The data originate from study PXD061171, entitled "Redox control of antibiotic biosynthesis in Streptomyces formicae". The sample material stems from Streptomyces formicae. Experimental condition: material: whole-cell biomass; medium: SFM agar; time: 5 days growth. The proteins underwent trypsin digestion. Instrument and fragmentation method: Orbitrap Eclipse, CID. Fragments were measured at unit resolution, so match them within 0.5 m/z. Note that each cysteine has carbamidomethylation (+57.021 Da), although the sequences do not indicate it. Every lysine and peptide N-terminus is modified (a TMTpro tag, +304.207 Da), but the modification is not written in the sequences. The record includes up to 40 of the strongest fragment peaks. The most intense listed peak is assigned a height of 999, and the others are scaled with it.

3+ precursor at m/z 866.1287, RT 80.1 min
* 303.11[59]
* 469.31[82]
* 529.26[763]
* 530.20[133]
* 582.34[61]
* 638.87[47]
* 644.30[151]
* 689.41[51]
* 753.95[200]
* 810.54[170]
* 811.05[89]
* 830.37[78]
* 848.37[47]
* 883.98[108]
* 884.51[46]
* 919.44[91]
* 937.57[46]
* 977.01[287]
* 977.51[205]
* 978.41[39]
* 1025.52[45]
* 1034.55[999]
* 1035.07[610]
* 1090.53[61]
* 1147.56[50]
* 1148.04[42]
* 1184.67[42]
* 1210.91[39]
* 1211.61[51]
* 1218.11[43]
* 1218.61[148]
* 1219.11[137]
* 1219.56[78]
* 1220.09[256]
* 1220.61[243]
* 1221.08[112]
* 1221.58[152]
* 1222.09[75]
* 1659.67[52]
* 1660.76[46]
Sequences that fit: {"EAKPELTELFADDPEGAR": 0.99}
Chemical formula: C102[13C]14H184N24[15N]4O38
Share of listed intensity explained: 63%
Cleavages seen: 11 of 17
Taxon: Streptomyces formicae
Observed mass: 2595.364 Da
Order not fixed by the main ion series: E1-K3, P4-E5, A11-D12, P14-E15, G16-A17
Matched peaks: 303.11 is y3 | 469.31 is b3^2+ | 529.26 is y5 | 530.20 is y5 isotope | 582.34 is b5^2+ | 638.87 is b6^2+ | 644.30 is y6 | 689.41 is b7^2+ | 753.95 is b8^2+ | 810.54 is b9^2+ | 883.98 is b10^2+ | 919.44 is b11^2+ or b3-H2O | 937.57 is b3 | 977.01 is b12^2+ | 977.51 is y9 | 978.41 is y9 isotope | 1025.52 is b13-H2O^2+ | 1034.55 is b4 or b13^2+ | 1090.53 is y10 | 1147.56 is b15^2+ | 1211.61 is b17^2+ | 1659.67 is y15 | 1660.76 is y15 isotope